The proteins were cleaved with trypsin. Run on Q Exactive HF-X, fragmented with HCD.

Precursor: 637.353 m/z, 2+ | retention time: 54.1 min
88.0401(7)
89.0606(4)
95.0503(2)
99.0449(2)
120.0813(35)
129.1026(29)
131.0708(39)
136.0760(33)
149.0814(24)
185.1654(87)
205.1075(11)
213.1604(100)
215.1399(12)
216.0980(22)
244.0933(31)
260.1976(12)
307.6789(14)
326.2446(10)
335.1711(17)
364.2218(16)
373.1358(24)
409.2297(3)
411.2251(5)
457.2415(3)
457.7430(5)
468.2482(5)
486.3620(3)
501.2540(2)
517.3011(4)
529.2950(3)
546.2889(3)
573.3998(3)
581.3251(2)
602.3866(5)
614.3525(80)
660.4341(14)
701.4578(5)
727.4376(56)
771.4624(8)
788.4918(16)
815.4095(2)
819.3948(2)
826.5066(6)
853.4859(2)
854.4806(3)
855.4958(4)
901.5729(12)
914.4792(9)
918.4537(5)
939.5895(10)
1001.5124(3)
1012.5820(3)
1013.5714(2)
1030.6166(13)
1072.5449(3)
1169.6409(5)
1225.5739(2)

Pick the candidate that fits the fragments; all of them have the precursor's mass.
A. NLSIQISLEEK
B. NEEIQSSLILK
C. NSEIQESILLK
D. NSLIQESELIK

NEEIQSSLILK, option B.

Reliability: 99%
Marked peaks: y1-H2O = 129.1026 | a2 = 216.0980 | b2 = 244.0933 | y2 = 260.1976 | b3 = 373.1358 | y4 = 486.3620 | y5 = 573.3998 | y6 = 660.4341 | y7-NH3 = 771.4624 | y7 = 788.4918 | y8 = 901.5729 | y9 = 1030.6166